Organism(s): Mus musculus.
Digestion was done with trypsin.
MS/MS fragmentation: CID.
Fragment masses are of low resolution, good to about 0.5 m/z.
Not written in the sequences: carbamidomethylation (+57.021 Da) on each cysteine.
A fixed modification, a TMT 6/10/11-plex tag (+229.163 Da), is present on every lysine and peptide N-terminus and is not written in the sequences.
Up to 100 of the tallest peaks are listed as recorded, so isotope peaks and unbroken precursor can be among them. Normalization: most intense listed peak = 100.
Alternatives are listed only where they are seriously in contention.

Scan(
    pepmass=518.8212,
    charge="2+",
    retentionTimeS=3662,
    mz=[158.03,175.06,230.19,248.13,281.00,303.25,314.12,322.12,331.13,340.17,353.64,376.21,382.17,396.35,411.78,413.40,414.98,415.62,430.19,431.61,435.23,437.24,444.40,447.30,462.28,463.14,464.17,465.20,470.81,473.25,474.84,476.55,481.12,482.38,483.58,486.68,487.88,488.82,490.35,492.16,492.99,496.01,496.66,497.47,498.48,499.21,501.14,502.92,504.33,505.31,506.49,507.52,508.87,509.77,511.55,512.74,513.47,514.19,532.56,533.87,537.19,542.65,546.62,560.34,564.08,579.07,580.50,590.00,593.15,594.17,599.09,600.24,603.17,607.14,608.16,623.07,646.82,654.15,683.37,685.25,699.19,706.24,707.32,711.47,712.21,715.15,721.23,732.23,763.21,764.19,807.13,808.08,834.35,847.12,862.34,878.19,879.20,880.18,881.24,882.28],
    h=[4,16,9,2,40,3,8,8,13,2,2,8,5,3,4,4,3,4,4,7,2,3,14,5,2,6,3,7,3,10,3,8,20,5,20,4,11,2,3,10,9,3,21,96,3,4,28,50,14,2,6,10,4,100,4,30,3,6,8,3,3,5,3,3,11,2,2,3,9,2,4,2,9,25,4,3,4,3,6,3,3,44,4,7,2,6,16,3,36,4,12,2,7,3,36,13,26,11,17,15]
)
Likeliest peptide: TLYVGVR
Est. probability: 95%
Modifications: only the fixed ones
Formula: C45[13C]4H82N11[15N]O12
Error: -0.1 ppm
Bond coverage: 5 of 6
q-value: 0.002
Protein's organism: Mus musculus
Neutral mass: 1035.628 Da
Assigned peaks:
175.06: y1
331.13: y3 or b1
430.19: y4
509.77: parent-H2O 2+
593.15: y5
594.17: y5 M+1
607.14: b3
608.16: b3 M+1
706.24: y6
707.32: y6 M+1
763.21: b5
764.19: b5 M+1
862.34: b6